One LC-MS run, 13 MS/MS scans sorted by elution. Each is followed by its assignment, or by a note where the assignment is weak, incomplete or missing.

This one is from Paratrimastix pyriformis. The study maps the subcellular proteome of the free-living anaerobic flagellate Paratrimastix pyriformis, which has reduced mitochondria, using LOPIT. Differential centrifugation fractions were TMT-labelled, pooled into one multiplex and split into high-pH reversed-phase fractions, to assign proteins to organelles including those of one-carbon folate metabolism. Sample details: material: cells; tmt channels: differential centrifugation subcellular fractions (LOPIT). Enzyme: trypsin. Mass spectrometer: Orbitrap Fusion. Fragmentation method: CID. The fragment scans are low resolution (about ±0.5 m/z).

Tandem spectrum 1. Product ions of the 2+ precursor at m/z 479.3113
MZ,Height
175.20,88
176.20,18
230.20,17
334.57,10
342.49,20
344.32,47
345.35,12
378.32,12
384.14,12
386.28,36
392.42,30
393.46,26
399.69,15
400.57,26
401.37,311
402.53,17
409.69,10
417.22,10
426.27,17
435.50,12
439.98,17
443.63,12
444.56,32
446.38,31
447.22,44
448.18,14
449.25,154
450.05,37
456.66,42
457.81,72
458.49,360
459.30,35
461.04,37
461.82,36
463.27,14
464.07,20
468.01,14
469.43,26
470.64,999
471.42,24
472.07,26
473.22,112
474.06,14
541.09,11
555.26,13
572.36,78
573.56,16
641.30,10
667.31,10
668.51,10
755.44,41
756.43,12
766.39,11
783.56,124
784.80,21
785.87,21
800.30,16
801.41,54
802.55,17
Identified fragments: y1 175.20 | y6 572.36 | b1 386.28 | b6 783.56 | prec-H2O++ 470.64
Call: [TMT6plex]-RGVAAVR (0.35)

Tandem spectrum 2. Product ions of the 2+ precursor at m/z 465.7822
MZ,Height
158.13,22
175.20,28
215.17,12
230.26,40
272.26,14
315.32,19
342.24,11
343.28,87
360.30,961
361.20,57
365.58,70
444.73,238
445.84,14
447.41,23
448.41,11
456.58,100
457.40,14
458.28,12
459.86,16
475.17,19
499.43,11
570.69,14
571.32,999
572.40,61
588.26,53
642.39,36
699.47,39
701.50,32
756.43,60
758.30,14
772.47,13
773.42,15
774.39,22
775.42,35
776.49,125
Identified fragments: y1 175.20 | y4 360.30 | y6 588.26 | b1 343.28 | b3 571.32 | b4 642.39 | b5 699.47 | b6 756.43 | y1-NH3 158.13 | y4 iso1 361.20 | b3 iso1 572.40
Call: [TMT6plex]-LIDAGGR (0.50); [TMT6plex]-IIDAGGR (0.50)
I/L variants: identical fragment masses.

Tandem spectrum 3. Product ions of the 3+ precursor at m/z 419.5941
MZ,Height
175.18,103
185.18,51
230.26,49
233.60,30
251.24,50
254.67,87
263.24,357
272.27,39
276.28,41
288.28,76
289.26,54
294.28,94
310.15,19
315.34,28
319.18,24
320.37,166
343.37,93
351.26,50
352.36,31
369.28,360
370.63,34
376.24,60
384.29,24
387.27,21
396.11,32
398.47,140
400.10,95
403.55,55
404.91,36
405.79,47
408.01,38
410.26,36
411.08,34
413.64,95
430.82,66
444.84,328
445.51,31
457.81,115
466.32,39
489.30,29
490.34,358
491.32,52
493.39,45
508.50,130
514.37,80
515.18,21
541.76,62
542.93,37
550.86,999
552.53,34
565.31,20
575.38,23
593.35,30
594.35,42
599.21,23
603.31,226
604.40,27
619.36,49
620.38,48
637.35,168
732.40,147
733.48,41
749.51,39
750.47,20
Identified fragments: y1 175.18 | y2 272.27 | y3 369.28 | y4++ 263.24 | y7++ 457.81 | b1 343.37 | b2 490.34 | b3 603.31 | b4 732.40 | b5++ 444.84 | y5-NH3 637.35 | a1 315.34 | prec-H2O+++ 413.64 | b2 iso1 491.32 | b3 iso1 604.40 | b4 iso1 733.48
Call: [TMT6plex]-IFIERPPR (0.95)
Share of listed intensity explained: 43% | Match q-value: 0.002 | Protein match: E3 ubiquitin-protein ligase (PAPYR_5673, A0ABQ8UGX6) | Residues whose order the peaks leave open: none

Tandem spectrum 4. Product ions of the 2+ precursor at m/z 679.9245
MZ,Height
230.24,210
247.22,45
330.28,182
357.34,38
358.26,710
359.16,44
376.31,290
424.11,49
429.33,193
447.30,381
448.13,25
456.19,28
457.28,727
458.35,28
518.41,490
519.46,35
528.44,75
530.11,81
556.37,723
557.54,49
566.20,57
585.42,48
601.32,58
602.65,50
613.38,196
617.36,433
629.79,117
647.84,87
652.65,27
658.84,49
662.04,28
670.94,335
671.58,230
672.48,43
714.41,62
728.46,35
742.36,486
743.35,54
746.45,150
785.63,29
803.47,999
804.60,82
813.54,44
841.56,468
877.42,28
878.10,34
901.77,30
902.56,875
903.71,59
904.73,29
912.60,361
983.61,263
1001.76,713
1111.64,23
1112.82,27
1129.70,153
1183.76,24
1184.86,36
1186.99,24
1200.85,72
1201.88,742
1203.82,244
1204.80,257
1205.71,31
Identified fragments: y1 376.31 | y4 617.36 | y5 746.45 | y8 1001.76 | b1 358.26 | b2 429.33 | b4 613.38 | b5 742.36 | b8 983.61 | y5-H2O 728.46 | a1 330.28 | a4 585.42 | a5 714.41 | prec-H2O++ 670.94 | b1 iso1 359.16 | b5 iso1 743.35
Call: [TMT6plex]-QALAELAGK[TMT6plex] (0.30); [TMT6plex]-QALAELGAK[TMT6plex] (0.05)
Two adjacent residues could be the other way round.

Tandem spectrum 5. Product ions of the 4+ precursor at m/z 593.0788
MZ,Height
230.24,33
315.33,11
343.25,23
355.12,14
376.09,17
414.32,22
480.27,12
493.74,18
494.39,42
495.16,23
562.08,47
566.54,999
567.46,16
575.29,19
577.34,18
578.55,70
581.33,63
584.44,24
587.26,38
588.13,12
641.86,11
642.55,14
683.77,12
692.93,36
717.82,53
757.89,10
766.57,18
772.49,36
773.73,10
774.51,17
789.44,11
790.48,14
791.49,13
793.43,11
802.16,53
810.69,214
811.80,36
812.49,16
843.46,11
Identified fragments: nothing assigned
Call: no peptide assigned

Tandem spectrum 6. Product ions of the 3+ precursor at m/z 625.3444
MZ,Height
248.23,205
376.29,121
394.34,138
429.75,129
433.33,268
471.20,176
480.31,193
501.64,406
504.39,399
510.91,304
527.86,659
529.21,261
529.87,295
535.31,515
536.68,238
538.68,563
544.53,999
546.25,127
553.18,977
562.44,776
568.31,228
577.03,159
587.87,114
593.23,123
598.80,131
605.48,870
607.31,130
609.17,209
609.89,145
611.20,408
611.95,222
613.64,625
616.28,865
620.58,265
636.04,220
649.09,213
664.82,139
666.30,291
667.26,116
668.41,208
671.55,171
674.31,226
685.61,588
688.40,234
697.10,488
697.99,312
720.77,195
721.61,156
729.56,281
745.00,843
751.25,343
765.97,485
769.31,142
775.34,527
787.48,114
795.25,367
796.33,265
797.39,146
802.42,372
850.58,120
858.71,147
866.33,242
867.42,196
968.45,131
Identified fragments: y4 546.25 | y5 674.31 | y6 802.42 | y9++ 544.53 | b5 688.40 | b7++ 429.75 | b8++ 480.31 | b11++ 664.82 | b12++ 729.56 | b14++ 850.58 | y4-NH3 529.21 | b9-H2O++ 527.86 | b6 or y14++ 787.48
Call: [TMT6plex]-AATSQVATLQQELER (0.90)
Share of listed intensity explained: 19% | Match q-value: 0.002 | Protein match: Vacuolar protein 8 (PAPYR_2405, A0ABQ8UQA5) | Residues whose order the peaks leave open: A1-Q5, L13-E14

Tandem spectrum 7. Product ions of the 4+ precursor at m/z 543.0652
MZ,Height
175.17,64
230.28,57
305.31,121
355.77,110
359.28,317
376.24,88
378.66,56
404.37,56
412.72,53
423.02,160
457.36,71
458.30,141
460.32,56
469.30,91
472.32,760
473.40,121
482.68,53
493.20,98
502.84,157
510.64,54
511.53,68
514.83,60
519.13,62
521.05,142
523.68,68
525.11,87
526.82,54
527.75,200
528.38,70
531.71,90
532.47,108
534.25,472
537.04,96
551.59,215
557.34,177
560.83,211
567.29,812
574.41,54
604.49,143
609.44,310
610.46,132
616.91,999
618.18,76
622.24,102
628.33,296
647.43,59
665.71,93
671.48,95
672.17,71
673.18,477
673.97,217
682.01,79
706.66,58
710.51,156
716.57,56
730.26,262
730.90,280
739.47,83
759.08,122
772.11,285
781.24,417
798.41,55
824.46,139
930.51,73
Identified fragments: y1 175.17 | y3 359.28 | y4 472.32 | y5 609.44 | y5++ 305.31 | y6 710.51 | y6++ 355.77 | y7 824.46 | y7++ 412.72 | y8++ 469.30 | y9++ 519.13 | b3++ 423.02 | b4++ 502.84 | b6++ 616.91 | b7++ 673.18 | b8++ 730.90 | b9++ 781.24 | b12+++ 628.33 | y10-H2O++ 574.41 | b9-H2O++ 772.11 | y4 iso1 473.40 | y5 iso1 610.46
Call: [TMT6plex]-K[TMT6plex]WAC[Carbamidomethyl]EVLNTHLALR (0.99)
Share of listed intensity explained: 51% | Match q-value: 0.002 | Protein match: glutamate--tRNA ligase (PAPYR_6554, A0ABQ8UM84) | Residues whose order the peaks leave open: K1-A3

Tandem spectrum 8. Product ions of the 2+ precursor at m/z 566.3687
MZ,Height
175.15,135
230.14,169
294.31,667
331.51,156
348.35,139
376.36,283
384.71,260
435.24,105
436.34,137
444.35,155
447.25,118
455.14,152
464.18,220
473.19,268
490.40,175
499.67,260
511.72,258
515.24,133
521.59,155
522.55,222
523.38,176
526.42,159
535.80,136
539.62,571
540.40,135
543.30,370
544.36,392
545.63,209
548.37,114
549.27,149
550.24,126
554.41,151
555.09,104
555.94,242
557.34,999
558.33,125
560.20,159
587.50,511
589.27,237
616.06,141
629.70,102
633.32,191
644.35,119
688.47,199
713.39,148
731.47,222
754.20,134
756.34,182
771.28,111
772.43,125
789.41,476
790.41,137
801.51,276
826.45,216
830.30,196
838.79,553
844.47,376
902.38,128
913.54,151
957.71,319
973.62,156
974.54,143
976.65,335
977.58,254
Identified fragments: y1 175.15 | y5 589.27 | y6 688.47 | y7 801.51 | b2 444.35 | b3 543.30 | b4 644.35 | b5 731.47 | b6 844.47 | b7 957.71 | b5-H2O 713.39 | b6-H2O 826.45 | prec-H2O++ 557.34
Call: [TMT6plex]-TLVTSLLR (0.95)
Share of listed intensity explained: 26% | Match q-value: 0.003 | Protein match: DNA-dependent protein kinase catalytic subunit (PAPYR_1873, A0ABQ8UT79) | Residues whose order the peaks leave open: none

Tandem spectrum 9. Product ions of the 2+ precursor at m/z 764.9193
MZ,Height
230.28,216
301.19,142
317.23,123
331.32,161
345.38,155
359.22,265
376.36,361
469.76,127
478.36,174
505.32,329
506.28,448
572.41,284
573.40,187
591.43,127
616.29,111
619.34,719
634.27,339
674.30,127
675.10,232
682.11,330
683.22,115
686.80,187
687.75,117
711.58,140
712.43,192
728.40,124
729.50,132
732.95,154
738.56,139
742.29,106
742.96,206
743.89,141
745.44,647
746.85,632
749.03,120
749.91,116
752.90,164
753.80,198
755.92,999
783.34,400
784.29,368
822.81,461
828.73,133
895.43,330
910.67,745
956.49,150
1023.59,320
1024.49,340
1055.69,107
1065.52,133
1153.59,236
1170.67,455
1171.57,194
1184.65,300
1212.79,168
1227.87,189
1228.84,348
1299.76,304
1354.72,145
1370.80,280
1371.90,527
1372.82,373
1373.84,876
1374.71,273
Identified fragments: y1 376.36 | y2 505.32 | y3 634.27 | y6 1023.59 | y7 1170.67 | b1 359.22 | b2 506.28 | b3 619.34 | b5 895.43 | b6 1024.49 | b7 1153.59 | y3-H2O 616.29 | a1 331.32 | a2 478.36 | a3 591.43 | prec-H2O++ 755.92 | y7 iso1 1171.57
Call: [TMT6plex]-EFLFEEEK[TMT6plex] (0.85)
Share of listed intensity explained: 33% | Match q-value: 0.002 | Protein match: Dynein heavy chain 1 (PAPYR_1981, A0ABQ8UXC6) | Residues whose order the peaks leave open: F4-E5

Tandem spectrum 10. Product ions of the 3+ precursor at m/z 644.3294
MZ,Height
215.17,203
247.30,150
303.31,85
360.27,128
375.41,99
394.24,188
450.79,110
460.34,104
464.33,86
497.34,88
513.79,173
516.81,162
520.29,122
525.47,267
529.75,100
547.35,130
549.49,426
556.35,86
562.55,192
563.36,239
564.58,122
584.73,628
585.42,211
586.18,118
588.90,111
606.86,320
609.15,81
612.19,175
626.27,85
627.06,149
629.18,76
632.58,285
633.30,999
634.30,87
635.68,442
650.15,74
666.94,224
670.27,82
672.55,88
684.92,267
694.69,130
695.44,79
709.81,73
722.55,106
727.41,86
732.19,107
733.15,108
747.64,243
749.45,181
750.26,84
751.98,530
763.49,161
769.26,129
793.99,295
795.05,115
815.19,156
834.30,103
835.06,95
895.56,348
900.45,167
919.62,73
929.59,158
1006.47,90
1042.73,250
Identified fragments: y2 303.31 | y4 563.36 | y6 763.49 | y14++ 793.99 | b6 895.56 | b7++ 513.79 | b8++ 549.49 | b9++ 584.73 | b11++ 684.92 | b13++ 815.19
Call: [TMT6plex]-DTMGFNMAALSFLQR (0.98)
Share of listed intensity explained: 24% | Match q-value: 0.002 | Protein match: U3 small nucleolar RNA-associated protein 12 (PAPYR_6107, A0ABQ8UIC0) | Residues whose order the peaks leave open: T2-N6, L10-S11, F12-L13, Q14-R15

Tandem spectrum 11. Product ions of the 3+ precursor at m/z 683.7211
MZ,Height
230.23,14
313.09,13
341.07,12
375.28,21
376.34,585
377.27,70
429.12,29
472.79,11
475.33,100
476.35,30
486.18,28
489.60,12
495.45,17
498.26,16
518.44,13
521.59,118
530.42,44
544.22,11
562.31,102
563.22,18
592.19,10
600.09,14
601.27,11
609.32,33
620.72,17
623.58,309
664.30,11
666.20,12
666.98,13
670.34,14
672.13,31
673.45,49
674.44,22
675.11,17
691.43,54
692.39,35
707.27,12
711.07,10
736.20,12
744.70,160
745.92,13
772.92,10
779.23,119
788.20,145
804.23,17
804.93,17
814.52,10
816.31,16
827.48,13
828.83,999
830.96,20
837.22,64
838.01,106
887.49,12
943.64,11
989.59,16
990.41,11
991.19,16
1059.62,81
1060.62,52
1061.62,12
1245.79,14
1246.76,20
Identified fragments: y1 376.34 | y2 475.33 | y3 562.31 | y4 691.43 | b8 1059.62 | b8++ 530.42 | b9++ 623.58 | b11++ 744.70 | b12++ 788.20 | y4-H2O 673.45 | b8-H2O++ 521.59 | b12-H2O++ 779.23 | b13-H2O++ 828.83 | y1 iso1 377.27 | y2 iso1 476.35 | y3 iso1 563.22 | b8 iso1 1060.62
Call: [TMT6plex]-LLEC[Carbamidomethyl]AATAWLESVK[TMT6plex] (0.99)
Share of listed intensity explained: 78% | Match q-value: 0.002 | Protein match: Exocyst complex component (PAPYR_4238, A0ABQ8ULZ4) | Residues whose order the peaks leave open: L1-A8

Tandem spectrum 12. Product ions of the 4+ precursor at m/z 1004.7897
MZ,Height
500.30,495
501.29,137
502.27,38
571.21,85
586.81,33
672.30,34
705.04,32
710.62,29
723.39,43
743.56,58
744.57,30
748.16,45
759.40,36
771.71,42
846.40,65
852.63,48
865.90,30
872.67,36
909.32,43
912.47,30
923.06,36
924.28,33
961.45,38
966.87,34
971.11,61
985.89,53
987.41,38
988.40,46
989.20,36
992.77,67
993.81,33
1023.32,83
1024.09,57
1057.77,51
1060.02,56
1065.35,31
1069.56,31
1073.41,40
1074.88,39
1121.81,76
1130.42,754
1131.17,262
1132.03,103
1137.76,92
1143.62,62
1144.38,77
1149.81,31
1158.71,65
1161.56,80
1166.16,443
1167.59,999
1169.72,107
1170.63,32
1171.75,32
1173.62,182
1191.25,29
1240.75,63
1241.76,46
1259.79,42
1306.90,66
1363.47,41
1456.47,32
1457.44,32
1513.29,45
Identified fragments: y4 500.30 | y5 571.21 | y6 672.30 | y7 759.40 | y8 846.40 | b14++ 1023.32 | b16++ 1130.42 | y4 iso1 501.29
Call: [TMT6plex]-TK[TMT6plex]EEILELAGC[Carbamidomethyl]DNLTIAPALLDALM[Oxidation]SSTAPVER (0.90)
Share of listed intensity explained: 28% | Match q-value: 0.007 | Protein match: Transaldolase (PAPYR_925, A0ABQ8UW30) | Residues whose order the peaks leave open: T1-L14, T15-I16, A17-M25, P30-R33

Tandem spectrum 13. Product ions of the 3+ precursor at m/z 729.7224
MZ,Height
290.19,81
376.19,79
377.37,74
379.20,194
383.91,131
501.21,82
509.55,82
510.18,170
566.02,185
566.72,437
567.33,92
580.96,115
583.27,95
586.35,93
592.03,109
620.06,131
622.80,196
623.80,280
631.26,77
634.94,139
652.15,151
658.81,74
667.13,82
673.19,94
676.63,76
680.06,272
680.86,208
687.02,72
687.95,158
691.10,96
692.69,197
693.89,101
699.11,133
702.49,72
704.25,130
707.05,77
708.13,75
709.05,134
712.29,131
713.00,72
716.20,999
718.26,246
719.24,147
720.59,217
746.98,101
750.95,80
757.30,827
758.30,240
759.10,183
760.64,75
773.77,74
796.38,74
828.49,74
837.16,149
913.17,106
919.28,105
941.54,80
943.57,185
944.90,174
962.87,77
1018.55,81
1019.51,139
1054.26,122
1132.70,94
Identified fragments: y2 290.19 | y7 757.30 | y7++ 379.20 | y8 828.49 | b3 501.21 | b8 1018.55 | b9++ 566.72 | b10++ 622.80 | b12++ 716.20 | b12-H2O++ 707.05 | b7-H2O or y9 943.57 | y7 iso1 758.30
Call: [TMT6plex]-SAIAFIEGLLDAPPTGDDR (0.90)
Share of listed intensity explained: 35% | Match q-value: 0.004 | Protein match: diphosphoinositol-pentakisphosphate 1-kinase (PAPYR_3473, A0ABQ8UMM9) | Residues whose order the peaks leave open: S1-I3, A4-G8, P13-D17, D18-R19